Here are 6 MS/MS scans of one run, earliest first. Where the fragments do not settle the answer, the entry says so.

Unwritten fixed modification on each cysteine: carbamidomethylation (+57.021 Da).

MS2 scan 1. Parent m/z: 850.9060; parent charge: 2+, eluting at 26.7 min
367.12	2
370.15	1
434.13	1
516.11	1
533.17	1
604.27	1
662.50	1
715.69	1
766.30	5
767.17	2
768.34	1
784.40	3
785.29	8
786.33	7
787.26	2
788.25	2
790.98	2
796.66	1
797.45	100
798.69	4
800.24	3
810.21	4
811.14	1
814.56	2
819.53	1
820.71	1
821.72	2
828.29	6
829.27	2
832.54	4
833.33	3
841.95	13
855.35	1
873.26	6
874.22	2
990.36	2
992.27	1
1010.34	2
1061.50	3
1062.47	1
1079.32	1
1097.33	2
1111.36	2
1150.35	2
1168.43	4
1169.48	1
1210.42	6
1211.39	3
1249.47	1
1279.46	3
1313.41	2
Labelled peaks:
- parent-18^2, 841.95
- y8, 873.26
- b8, 828.29
- b12, 1210.42
- y11, 1168.43
- b8-18, 810.21
- a8, 800.24
- b12+i, 1211.39
- b11, 1111.36
- y10, 1097.33
- y11-18, 1150.35
- b8+i, 829.27
- y8+i, 874.22
- y11+i, 1169.48
Top hit: AAQYVASHPGEVCP(ox)AK, 50%; else AAQYVASHP(ox)GEVCPAK, 25%

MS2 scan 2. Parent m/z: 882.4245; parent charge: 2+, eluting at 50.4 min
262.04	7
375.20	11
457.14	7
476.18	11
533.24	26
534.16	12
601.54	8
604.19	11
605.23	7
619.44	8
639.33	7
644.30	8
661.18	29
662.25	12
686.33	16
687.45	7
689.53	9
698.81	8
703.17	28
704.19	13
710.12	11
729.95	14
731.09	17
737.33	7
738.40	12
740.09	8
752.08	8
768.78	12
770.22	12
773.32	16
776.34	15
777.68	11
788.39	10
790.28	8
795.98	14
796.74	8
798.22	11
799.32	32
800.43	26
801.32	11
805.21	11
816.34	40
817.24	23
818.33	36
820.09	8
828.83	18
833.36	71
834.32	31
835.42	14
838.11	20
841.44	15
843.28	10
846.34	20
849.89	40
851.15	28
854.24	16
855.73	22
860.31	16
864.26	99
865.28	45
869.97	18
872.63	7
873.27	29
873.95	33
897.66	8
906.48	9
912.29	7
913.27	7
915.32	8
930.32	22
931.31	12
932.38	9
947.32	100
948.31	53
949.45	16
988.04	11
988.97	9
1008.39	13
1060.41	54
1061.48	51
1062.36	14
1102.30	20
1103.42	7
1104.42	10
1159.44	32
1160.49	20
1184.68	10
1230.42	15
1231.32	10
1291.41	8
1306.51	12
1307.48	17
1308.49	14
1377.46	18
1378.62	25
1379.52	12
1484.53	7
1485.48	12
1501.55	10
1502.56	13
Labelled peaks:
- y9, 947.32
- y8, 833.36
- y10, 1060.41
- y9+i, 948.31
- b8, 816.34
- y11, 1159.44
- b8-17, 799.32
- y8+i, 834.32
- y6, 661.18
- b7, 703.17
- y5, 533.24
- b8+i, 817.24
- b9, 930.32
- b11, 1102.30
- y11+i, 1160.49
- y13, 1377.46
- b12, 1230.42
- y7, 776.34
- y15^2, 795.98
- b7+i, 704.19
- y6+i, 662.25
- y5+i, 534.16
- y12, 1306.51
- b9+i, 931.31
- y4, 476.18
- b6, 604.19
- b8-18, 798.22
- y3, 375.20
- b15, 1501.55
- b12+i, 1231.32
- y2, 262.04
- b15-17, 1484.53
- b9-18, 912.29
- b5, 457.14
- b11+i, 1103.42
Top hit: GDNVAM(ox)VINGDQGTISR at M+1, 98%

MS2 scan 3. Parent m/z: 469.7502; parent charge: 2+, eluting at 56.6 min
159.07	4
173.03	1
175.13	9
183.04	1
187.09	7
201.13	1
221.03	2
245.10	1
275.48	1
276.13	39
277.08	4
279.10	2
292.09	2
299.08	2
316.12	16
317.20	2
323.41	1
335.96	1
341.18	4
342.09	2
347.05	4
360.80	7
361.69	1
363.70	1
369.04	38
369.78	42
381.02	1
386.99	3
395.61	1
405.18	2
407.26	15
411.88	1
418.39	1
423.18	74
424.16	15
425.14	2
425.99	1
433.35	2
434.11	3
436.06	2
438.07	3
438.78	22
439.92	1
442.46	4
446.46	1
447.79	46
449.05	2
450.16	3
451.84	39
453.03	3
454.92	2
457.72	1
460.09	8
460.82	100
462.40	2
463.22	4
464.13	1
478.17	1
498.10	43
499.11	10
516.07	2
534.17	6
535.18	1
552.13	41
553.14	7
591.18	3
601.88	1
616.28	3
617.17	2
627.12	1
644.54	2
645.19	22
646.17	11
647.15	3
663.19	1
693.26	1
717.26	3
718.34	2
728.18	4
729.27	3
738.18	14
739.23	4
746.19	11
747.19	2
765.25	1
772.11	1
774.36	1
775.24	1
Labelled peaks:
- y2, 276.13
- y1, 175.13
- y3, 347.05
- imm. W, 159.07
- b5, 591.18
- a4, 450.16
- y6, 717.26
Top hit: YGAWLATR at M+1, 80%

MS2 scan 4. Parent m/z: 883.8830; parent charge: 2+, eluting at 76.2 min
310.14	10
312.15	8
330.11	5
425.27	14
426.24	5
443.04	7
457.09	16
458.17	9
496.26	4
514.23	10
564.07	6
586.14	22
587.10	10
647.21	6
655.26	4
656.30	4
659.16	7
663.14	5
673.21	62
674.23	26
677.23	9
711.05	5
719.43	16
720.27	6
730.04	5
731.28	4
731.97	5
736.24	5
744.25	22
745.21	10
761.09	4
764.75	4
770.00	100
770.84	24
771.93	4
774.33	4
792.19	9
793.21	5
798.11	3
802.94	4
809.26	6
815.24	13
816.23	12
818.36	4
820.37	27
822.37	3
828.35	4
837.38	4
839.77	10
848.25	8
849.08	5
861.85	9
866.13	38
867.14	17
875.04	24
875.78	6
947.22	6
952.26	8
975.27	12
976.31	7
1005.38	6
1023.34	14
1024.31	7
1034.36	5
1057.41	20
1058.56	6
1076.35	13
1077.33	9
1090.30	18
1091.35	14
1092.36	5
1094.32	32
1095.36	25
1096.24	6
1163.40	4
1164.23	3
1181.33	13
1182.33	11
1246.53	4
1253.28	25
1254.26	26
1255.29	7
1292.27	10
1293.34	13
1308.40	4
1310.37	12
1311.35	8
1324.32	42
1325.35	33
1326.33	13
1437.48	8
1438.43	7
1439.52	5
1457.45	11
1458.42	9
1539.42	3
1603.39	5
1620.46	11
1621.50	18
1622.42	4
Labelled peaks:
- y13^2, 770.00
- y5, 673.21
- y11, 1324.32
- y11+i, 1325.35
- b10, 1094.32
- y5+i, 674.23
- y10, 1253.28
- b10+i, 1095.36
- parent-18^2, 875.04
- y6, 744.25
- y4, 586.14
- y9, 1090.30
- y3, 457.09
- y12^2, 719.43
- y9+i, 1091.35
- b9, 1023.34
- y7, 815.24
- b10-18, 1076.35
- b11, 1181.33
- b12, 1310.37
- y8, 975.27
- b13, 1457.45
- b11+i, 1182.33
- b14, 1620.46
- y6+i, 745.21
- b5, 514.23
- y2, 310.14
- y4+i, 587.10
- b7, 792.19
- b10-18+i, 1077.33
- b13+i, 1458.42
- b6, 677.23
- y12, 1437.48
- b12+i, 1311.35
- b3-18, 312.15
- b8, 952.26
- b4, 443.04
- y8+i, 976.31
- b9+i, 1024.31
- b6-18, 659.16
- y12+i, 1438.43
- b9-18, 1005.38
- b3, 330.11
- b7+i, 793.21
- b5-18, 496.26
- b11-18, 1163.40
- y5-18, 655.26
- b7-18, 774.33
- b11-18+i, 1164.23
Top hit: DITLAM(diox)DCAASEFYK, 90%

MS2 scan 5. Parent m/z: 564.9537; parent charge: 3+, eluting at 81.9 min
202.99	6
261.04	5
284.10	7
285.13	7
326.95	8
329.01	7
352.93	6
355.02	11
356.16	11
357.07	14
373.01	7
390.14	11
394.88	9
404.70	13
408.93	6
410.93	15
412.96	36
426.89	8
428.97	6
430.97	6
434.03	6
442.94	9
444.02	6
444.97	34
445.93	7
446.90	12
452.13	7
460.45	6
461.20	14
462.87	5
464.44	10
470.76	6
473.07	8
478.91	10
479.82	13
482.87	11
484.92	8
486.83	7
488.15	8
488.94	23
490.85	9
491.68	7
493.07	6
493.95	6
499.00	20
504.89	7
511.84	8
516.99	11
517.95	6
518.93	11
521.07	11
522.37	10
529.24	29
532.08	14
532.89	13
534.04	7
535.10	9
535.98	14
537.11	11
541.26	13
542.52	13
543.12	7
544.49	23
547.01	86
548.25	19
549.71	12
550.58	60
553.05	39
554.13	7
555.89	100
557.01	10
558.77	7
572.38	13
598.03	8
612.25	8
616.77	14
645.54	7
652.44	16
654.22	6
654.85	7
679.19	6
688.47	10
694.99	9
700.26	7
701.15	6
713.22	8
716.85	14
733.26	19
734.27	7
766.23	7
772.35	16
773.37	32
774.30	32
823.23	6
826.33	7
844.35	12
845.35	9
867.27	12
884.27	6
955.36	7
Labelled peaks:
- b14^2, 652.44
- b13^2, 616.77
- y5, 532.08
- b15^2, 716.85
- b8^2, 357.07
- y4, 461.20
- y10^2, 541.26
- y8, 867.27
- y3, 390.14
- b10^2, 464.44
- y9^2, 490.85
- b7, 612.25
- b8, 713.22
- y7, 766.23
- b9, 826.33
- y6, 679.19
- y12^2, 654.22
- y8^2, 434.03
- y2, 261.04
Top hit: N(deam)GGGVILTITSM(ox)AAENK, 85%

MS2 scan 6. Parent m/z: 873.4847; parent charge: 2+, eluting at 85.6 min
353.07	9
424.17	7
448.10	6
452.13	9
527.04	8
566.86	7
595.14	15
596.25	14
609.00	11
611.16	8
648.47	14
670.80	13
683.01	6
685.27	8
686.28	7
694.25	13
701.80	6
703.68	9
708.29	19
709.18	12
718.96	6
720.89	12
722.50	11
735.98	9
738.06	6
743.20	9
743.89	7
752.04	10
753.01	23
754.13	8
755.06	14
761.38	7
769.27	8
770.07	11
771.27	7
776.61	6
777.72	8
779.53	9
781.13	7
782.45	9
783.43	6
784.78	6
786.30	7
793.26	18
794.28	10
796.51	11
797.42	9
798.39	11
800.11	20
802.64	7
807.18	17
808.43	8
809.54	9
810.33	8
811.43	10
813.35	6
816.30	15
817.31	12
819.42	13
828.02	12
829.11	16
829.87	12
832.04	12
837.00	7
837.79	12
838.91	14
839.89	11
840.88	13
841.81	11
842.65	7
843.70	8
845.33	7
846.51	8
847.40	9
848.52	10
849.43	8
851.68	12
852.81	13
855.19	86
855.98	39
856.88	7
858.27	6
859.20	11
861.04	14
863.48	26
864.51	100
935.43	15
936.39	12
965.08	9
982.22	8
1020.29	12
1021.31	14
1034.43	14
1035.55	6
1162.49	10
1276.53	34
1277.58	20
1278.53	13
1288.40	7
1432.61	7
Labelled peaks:
- y11, 1276.53
- y11+i, 1277.58
- y6, 708.29
- b8-17, 793.26
- y7, 807.18
- y5, 595.14
- y8, 935.43
- y9, 1034.43
- b7-17, 694.25
- b8-17+i, 794.28
- y10, 1162.49
- b4-17, 353.07
- b5-17, 452.13
- y13, 1432.61
- y4, 448.10
- y9+i, 1035.55
Top hit: QLAGVNQVQVLFATEK at M+1, 90%; else QLAGVN(deam)QVQVLFATEK, 5%

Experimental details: The biological source of the sample is Escherichia coli. Sample conditions: method: C18 nanoLC, Orbitrap Fusion Lumos, positive mode, DDA CID. Digestion protease: trypsin. Fragmentation was carried out by CID. Fragments were measured at unit resolution, so match them within 0.5 m/z.